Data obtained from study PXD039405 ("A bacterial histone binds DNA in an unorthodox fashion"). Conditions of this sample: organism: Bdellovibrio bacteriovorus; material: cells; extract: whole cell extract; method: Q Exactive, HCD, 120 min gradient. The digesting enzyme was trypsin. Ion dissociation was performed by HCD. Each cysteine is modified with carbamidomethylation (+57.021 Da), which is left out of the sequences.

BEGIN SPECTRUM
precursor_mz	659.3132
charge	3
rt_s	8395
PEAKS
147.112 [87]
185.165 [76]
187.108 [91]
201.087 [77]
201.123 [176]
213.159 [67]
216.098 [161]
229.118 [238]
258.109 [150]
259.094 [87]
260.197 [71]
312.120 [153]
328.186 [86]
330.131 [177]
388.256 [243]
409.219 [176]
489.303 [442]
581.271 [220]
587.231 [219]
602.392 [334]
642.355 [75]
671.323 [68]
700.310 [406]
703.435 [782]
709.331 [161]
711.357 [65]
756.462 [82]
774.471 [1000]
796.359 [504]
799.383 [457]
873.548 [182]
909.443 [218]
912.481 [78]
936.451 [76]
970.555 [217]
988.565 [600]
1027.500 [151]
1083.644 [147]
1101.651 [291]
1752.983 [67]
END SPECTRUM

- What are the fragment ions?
  409.219: y3 +SFR; 581.271: y5 +GD; 709.331: y6 +Q; 796.359: y7 +S; 909.443: y8 +I; 216.098: b2 +TN; 642.355: b6; 936.451: b8 +MY

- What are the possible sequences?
  TNLLEAMYMISQGDSFR
Reliability: high, 99%

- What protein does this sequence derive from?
  DNA replication and repair protein RecF (recF, Q6MRR9, Bdellovibrio bacteriovorus), residues 37 to 53.

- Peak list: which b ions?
  b2, b6 and b8.